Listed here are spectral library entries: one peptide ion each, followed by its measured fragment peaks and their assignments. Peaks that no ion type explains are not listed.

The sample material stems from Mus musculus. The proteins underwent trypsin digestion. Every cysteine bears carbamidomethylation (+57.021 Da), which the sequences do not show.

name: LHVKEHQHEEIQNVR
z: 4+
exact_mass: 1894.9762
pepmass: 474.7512
mass_to_charge: [101.0711, 102.0554, 110.0715, 175.1189, 223.1541, 237.1342, 251.1500, 274.1867, 388.2305, 423.2058, 499.2636, 516.2885, 569.7906, 629.3699, 634.3100]
height: [16, 27, 64, 100, 15, 15, 60, 27, 60, 17, 57, 68, 18, 18, 57]
label: ["immonium Q", "immonium E", "immonium H", "y1+", "a2+", "int HV", "b2+", "y2+", "y3+", "b10+++", "y4-NH3+", "y4+", "b9++", "y5+", "b10++"]
How sure: high

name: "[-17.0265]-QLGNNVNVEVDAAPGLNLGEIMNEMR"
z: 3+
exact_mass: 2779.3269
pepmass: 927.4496
mass_to_charge: [155.0813, 175.1190, 214.1180, 215.1020, 268.1654, 306.1593, 343.1603, 382.2084, 493.2026, 495.2923, 510.2299, 549.2420, 581.3000, 592.2743, 609.2981, 680.2830, 706.3139, 723.3408, 728.8467, 737.3618, 793.3690, 805.3846, 822.4099, 922.4120, 934.4274, 951.4493, 979.4317, 1092.5134, 1206.5601, 1376.6699, 1473.7194]
height: [21, 15, 10, 9, 14, 20, 8, 31, 23, 23, 63, 18, 10, 11, 91, 28, 15, 12, 14, 67, 30, 14, 69, 16, 10, 9, 100, 25, 39, 13, 85]
label: ["int PG", "y1+", "int NV", "int VD", "int PGL", "y2+", "int NVE", "int PGLN", "b5-NH3+", "int PGLNL", "b5+", "y4+", "a6+", "b6-NH3+", "b6+", "y5+", "b7-NH3+", "b7+", "y13-NH3++", "y13++", "y6+", "b8-NH3+", "b8+", "y7+", "b9-NH3+", "b9+", "y8+", "y9+", "y10+", "y12+", "y13+"]
How sure: high

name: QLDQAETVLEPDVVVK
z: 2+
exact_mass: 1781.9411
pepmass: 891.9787
mass_to_charge: [101.0714, 129.1020, 147.1126, 213.0870, 214.1548, 225.1228, 242.1489, 244.0926, 246.1807, 312.1550, 339.1652, 340.1483, 345.2501, 357.1764, 411.2243, 444.3161, 467.2256, 468.2081, 510.2908, 539.2452, 656.3965, 667.3022, 767.4285, 785.4401, 882.9690, 883.4662, 898.5241, 1098.6417, 1109.5432, 1227.6801, 1298.7228]
height: [14, 13, 23, 19, 43, 18, 19, 34, 21, 35, 14, 22, 20, 36, 29, 23, 14, 35, 15, 37, 100, 9, 10, 30, 16, 19, 51, 41, 15, 25, 20]
label: ["a1+", "y1-H2O+", "y1+", "int PD", "a2+", "b2-NH3+", "b2+", "int DQ", "y2+", "int PDV", "b3-H2O+", "b3-NH3+", "y3+", "b3+", "int PDVV", "y4+", "b4-H2O+", "b4-NH3+", "int PDVVV", "b5-NH3+", "y6+", "b6-H2O+", "y7-H2O+", "y7+", "parent-H2O++", "parent-NH3++", "y8+", "y10+", "b10-H2O+", "y11+", "y12+"]
How sure: high